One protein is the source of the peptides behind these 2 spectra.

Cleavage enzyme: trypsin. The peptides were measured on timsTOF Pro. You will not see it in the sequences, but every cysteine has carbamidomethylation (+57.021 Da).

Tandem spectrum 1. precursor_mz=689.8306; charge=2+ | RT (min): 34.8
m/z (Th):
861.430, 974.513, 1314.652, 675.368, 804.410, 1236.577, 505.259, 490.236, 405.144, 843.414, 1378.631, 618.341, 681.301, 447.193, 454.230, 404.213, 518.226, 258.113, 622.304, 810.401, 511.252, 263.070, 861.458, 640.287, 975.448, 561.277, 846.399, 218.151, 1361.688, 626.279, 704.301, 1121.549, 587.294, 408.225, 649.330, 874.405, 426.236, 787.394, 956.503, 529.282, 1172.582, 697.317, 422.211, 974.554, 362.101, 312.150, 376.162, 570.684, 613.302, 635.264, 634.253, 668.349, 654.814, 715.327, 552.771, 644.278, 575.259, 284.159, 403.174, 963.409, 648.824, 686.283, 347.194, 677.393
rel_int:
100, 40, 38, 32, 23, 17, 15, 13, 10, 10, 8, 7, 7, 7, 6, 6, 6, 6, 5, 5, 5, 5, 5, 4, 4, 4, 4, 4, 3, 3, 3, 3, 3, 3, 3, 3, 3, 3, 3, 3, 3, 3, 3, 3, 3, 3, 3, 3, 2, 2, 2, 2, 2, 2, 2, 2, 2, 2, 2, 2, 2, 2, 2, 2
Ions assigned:
* 218.15 = y2
* 347.19 = y3
* 404.21 = y4
* 505.26 = y5
* 618.34 = y6
* 675.37 = y7
* 804.41 = y8
* 861.43 = y9
* 974.51 = y10
* 1121.55 = y11
* 561.28 = y11(2+)
* 1236.58 = y12
* 258.11 = b3
* 405.14 = b4
* 518.23 = b5
* 575.26 = b6
* 704.30 = b7
* 874.41 = b9
* 975.45 = b10
* 787.39 = y8-NH3
* 843.41 = y9-H2O
* 422.21 = y9-H2O(2+)
* 956.50 = y10-H2O
* 529.28 = y11-CH4SO(2+)
* 552.77 = y11-NH3(2+)
* 1172.58 = y12-CH4SO
* 454.23 = b5-CH4SO
* 511.25 = b6-CH4SO
* 686.28 = b7-H2O
* 697.32 = b8-CH4SO
* 810.40 = b9-CH4SO
* 490.24 = a5
* 846.40 = a9
* 263.07 = int. DM[+15.9949]
* 447.19 = int. ADM[+15.9949]L
Best match: AADM[+15.9949]LGEGLTGEAK (firm, 99%)

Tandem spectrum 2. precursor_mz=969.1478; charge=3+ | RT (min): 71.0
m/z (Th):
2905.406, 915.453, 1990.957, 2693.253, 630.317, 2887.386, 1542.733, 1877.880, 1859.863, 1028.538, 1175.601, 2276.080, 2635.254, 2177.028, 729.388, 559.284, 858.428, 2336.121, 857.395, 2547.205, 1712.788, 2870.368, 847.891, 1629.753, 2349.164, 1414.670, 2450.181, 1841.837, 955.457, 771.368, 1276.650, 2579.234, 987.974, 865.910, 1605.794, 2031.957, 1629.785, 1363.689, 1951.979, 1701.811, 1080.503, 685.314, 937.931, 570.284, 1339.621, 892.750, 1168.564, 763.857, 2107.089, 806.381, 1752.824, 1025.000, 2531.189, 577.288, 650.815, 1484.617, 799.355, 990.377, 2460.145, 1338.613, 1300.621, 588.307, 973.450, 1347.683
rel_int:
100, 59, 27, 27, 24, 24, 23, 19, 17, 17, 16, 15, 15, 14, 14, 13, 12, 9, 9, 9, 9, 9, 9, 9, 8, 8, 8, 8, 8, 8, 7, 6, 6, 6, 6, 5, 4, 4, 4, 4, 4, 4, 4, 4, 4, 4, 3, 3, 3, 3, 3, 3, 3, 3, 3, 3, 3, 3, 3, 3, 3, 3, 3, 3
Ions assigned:
* 559.28 = y5
* 630.32 = y6
* 729.39 = y7
* 858.43 = y8
* 915.45 = y9
* 1028.54 = y10
* 1175.60 = y11
* 588.31 = y11(2+)
* 1276.65 = y12
* 1363.69 = y13
* 1605.79 = y15
* 1752.82 = y16
* 2107.09 = y19
* 2336.12 = y21
* 1168.56 = y21(2+)
* 2450.18 = y22
* 2693.25 = y24
* 570.28 = b5
* 685.31 = b6
* 799.36 = b7
* 955.46 = b8
* 577.29 = b10(2+)
* 1300.62 = b11
* 650.82 = b11(2+)
* 1414.67 = b12
* 1542.73 = b13
* 1629.75 = b14
* 865.91 = b15(2+)
* 1877.88 = b16
* 1990.96 = b17
* 2177.03 = b19
* 2276.08 = b20
* 2547.21 = b23
* 1338.61 = y24-NH3(2+)
* 806.38 = b14-H2O(2+)
* 1712.79 = b15-H2O
* 857.40 = b15-NH3(2+)
* 1859.86 = b16-H2O
* 1080.50 = b19-NH3(2+)
* 2905.41 = precursor
Best match: VIDQNDNRPTFNQSTFLGEVAEASPR (firm, 99%)

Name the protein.
Cadherin domain-containing protein (A0A8C9Z9I4, Sander lucioperca).

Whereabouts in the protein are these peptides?
VIDQNDNRPTFNQSTFLGEVAEASPR (169-194), AADMLGEGLTGEAK (263-276).

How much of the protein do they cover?
40 of the 439 residues, or 9%.